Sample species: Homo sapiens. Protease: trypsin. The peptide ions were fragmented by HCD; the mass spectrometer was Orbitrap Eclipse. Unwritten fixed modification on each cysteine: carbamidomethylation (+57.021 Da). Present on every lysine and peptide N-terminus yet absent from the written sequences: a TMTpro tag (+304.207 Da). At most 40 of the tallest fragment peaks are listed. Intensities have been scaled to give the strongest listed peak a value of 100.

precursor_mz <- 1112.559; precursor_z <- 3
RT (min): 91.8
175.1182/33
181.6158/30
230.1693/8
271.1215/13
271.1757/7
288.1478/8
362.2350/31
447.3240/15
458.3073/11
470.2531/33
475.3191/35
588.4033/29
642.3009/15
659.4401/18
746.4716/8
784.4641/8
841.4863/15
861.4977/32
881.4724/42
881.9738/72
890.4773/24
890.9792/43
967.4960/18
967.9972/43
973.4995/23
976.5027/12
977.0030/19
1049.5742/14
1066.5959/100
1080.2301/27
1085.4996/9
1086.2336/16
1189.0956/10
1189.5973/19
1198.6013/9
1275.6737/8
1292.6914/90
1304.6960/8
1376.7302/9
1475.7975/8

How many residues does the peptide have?
It has 29 residues.

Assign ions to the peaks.
175.1182 y1
458.3073 y4
784.4641 y7
841.4863 y8
1066.5959 y11
1292.6914 y13
362.2350 b1
475.3191 b2
588.4033 b3
659.4401 b4
746.4716 b5
861.4977 b6
1304.6960 b10
271.1757 y2-NH3
1049.5742 y11-NH3
1275.6737 y13-NH3
881.4724 y17-H3PO4^2
967.4960 y19-H3PO4^2
1189.0956 y23-H3PO4^2
973.4995 b16-H3PO4^2
447.3240 a2
288.1478 int. MR
881.9738 y17-H3PO4^2 isotope
1189.5973 y23-H3PO4^2 isotope

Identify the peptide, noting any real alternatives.
GLLASDLNTDGDMRVT[Phospho]PEPGAGPTQGLLR - probable; alternatively GLLASDLNT[Phospho]DGDMRVTPEPGAGPTQGLLR - outside chance